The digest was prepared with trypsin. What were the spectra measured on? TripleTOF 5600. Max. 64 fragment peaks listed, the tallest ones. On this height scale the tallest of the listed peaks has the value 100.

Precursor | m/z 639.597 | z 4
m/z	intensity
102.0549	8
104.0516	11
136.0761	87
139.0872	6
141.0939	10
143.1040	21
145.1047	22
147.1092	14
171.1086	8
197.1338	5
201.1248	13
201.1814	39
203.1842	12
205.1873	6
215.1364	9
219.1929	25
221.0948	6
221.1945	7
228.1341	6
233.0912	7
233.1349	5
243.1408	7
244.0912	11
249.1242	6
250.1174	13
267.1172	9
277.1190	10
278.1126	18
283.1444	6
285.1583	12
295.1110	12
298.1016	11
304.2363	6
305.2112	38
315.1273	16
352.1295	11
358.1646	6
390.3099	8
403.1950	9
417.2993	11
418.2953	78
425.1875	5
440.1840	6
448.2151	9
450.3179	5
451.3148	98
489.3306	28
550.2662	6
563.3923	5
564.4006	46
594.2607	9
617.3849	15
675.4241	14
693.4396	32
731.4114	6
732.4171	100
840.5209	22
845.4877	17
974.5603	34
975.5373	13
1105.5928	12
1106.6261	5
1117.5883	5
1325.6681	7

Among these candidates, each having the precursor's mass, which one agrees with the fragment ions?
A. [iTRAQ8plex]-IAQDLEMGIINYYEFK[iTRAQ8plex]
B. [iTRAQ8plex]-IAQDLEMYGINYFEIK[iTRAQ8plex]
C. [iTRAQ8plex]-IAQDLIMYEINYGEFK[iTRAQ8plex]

Candidate B.

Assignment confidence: 99%
Ions assigned: 102.0549: imm. E, 104.0516: imm. M, 136.0761: imm. Y, 228.1341: int(IN), 244.0912: int(QD), 249.1242: int(FE-CO), 250.1174: int(NY-CO), 267.1172: int(MY-CO), 277.1190: int(FE), 278.1126: int(NY), 295.1110: int(MY), 305.2112: whole tag, 315.1273: int(AQD), 352.1295: int(MYG), 418.2953: b1, 448.2151: int(YGIN), 451.3148: y1, 489.3306: b2, 564.4006: y2, 617.3849: b3, 675.4241: y3-H2O, 693.4396: y3, 732.4171: b4, 840.5209: y4, 845.4877: b5, 974.5603: b6, 1105.5928: b7, 1325.6681: b9